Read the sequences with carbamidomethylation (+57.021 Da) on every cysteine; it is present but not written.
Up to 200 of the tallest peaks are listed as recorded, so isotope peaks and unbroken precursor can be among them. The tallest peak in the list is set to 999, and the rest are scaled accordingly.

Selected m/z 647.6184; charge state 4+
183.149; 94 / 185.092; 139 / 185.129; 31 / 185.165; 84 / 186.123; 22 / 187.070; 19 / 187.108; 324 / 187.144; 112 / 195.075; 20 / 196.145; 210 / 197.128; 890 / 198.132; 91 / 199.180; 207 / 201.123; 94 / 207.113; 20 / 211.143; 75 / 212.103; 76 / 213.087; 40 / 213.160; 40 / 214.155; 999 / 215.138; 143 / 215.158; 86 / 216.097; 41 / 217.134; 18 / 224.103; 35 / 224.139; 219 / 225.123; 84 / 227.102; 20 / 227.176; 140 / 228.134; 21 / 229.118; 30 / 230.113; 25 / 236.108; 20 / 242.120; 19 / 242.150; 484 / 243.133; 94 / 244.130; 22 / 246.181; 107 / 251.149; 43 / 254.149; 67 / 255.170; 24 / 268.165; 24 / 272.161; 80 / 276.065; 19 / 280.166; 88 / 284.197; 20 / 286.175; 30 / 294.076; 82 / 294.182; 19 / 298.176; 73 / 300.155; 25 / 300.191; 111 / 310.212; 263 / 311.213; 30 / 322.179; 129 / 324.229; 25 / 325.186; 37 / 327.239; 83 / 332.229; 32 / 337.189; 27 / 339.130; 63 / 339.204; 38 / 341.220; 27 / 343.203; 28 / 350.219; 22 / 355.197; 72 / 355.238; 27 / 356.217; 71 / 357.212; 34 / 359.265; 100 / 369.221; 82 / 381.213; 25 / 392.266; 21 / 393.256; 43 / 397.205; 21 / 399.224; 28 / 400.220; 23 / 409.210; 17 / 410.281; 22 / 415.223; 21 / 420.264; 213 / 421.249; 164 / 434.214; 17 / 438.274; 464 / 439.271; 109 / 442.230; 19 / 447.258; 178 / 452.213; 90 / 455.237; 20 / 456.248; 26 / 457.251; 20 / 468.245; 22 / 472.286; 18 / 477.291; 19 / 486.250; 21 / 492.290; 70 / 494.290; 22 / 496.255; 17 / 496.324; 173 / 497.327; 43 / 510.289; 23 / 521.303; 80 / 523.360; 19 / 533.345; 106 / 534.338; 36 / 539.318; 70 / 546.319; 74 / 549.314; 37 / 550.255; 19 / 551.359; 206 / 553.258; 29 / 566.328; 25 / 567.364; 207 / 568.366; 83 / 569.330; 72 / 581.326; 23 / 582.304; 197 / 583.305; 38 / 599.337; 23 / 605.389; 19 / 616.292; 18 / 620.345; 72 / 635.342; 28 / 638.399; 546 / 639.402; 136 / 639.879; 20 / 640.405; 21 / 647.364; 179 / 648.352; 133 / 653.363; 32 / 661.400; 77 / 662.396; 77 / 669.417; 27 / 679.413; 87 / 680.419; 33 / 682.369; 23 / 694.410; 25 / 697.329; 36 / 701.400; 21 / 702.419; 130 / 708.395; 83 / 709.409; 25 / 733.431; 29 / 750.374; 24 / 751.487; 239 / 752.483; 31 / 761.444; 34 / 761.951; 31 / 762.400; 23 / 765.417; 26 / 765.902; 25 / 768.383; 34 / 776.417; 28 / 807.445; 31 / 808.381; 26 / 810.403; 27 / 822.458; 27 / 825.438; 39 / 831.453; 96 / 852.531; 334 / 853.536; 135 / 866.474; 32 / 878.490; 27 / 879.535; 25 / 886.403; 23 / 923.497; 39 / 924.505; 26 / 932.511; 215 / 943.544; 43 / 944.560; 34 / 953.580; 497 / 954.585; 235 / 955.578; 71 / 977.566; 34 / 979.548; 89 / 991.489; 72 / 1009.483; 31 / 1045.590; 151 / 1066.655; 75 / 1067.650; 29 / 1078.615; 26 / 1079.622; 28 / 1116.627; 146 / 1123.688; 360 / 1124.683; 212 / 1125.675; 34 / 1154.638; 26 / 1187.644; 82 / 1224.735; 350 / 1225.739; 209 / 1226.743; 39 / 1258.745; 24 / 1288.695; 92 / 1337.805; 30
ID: QIPVLQTNN[Deamidated]GPSLTGLTTIAAHLVK
Assignment confidence: good
Other candidates: QIPVLQTN[Deamidated]NGPSLTGLTTIAAHLVK (speculative)
Positional isomers that this scan does not fully resolve.
Modified residues: deamidation on N9; Formula: C115H195N31O36; Precursor error: +2.5 ppm; Matched intensity: 65%; Backbone bonds with an ion: 18 of 24; Taxon: Homo sapiens; Observed mass: 2586.444 Da; Order not fixed by the main ion series: Q1-I2, T7-G10, P11-S12, V24-K25
Assignments (first sequence): 214.155 is a2 | 197.128 is int(PV) | 638.399 is y6 | 953.580 is y9 | 242.150 is b2 | 438.274 is b4 | 1123.688 is y11 | 1224.735 is y12 | 852.531 is y8 | 310.212 is int(IPV) | 751.487 is y7 | 954.585 is y9 isotope | 224.139 is b2-H2O | 420.264 is b4-H2O | 1124.683 is y11 isotope | 1225.739 is y12 isotope | 567.364 is y5 | 551.359 is b5 | 496.324 is y4 | 421.249 is b4-NH3 | 1116.627 is y22-NH3++ | 215.138 is int(LT) | 185.092 is int(PS) | 639.402 is y6 isotope | 853.536 is y8 isotope | 322.179 is b3-NH3 | 187.144 is int(LT-CO) | 246.181 is y2 | 533.345 is b5-H2O | 359.265 is y3 | 183.149 is int(IP-CO) | 201.123 is int(SL) | 198.132 is int(PV) isotope | 280.166 is int(PSL-H2O) | 679.413 is b6 | 215.158 is a2 isotope | 185.165 is int(VL-CO) | 225.123 is b2-NH3 | 568.366 is y5 isotope | 272.161 is int(LTG) | 662.396 is b6-NH3 | 661.400 is b6-H2O | 212.103 is int(QT-H2O) | 1066.655 is y10 | 211.143 is int(IP) | 298.176 is int(PSL) | 569.330 is int(PSLTGL) | 355.197 is int(GPSL) | 539.318 is int(PVLQT) | 254.149 is int(LTG-H2O) | 251.149 is int(HL) | 497.327 is y4 isotope | 216.097 is int(TN) | 213.160 is int(VL) | 1226.743 is y12 2nd isotope | 339.204 is b3 | 534.338 is b5-NH3 | 761.444 is y15++ | 357.212 is int(TIAA) | 680.419 is b6 isotope | 653.363 is int(PVLQTN) | 185.129 is int(IA) | 761.951 is y15++ isotope | 311.213 is int(IPV) isotope | 1337.805 is y13 | 286.175 is int(TIA) | 1067.650 is y10 isotope | 399.224 is int(PSLT) | 341.220 is int(VLQ) | 669.417 is y13++ | 456.248 is int(PSLTG) | 230.113 is int(QT) | 268.165 is int(TIA-H2O) | 350.219 is int(HLV) | 640.405 is y6 2nd isotope | 477.291 is y9++ | 523.360 is a5

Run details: This one is from Homo sapiens. Sample conditions: material: cell line; strain: OVSAHO. The protease used was trypsin. The fragmentation method was HCD.